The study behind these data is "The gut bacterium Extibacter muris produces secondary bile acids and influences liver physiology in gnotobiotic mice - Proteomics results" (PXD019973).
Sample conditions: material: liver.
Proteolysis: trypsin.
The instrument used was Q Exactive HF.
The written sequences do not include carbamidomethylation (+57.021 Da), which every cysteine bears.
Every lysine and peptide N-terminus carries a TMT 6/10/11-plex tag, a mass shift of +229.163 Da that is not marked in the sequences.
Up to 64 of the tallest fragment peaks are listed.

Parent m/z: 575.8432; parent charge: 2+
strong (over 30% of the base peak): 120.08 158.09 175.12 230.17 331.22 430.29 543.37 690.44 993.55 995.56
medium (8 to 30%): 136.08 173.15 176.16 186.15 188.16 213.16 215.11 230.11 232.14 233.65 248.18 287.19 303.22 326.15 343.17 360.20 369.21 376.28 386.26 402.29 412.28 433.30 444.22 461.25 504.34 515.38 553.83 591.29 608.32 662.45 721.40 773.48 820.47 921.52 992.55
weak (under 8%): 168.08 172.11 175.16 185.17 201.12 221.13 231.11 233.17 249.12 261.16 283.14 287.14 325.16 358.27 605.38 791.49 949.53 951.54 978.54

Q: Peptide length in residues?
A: 8 residues in total.

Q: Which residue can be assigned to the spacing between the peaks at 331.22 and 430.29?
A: Gap of 99.07 observed, consistent with residue mass 99.07 for valine (V).

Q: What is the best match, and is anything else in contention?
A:
1. TVIFTQGR - 99%

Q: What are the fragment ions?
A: 120.08 (F immonium) | 158.09 (y1-NH3) | 175.12 (y1) | 185.17 (internal VI-CO) | 213.16 (internal VI) | 215.11 (y2-NH3) | 221.13 (internal FT-CO) | 230.11 (internal TQ) | 230.17 (cleaved tag) | 231.11 (internal FT-H2O) | 232.14 (y2) | 233.17 (internal IF-CO) | 249.12 (internal FT) | 261.16 (internal IF) | 287.14 (internal TQG) | 303.22 (a1) | 331.22 (b1) | 343.17 (y3-NH3) | 360.20 (y3) | 402.29 (a2) | 412.28 (b2-H2O) | 430.29 (b2) | 444.22 (y4-NH3) | 461.25 (y4) | 515.38 (a3) | 543.37 (b3) | 591.29 (y5-NH3) | 608.32 (y5) | 662.45 (a4) | 690.44 (b4) | 721.40 (y6) | 773.48 (b5-H2O) | 791.49 (b5) | 820.47 (y7)

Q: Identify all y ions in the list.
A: y1, y2, y3, y4, y5, y6 and y7.

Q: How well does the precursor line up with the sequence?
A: Error +0.8 ppm vs. calculated m/z 575.8427.

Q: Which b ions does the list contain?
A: b1, b2, b3, b4 and b5.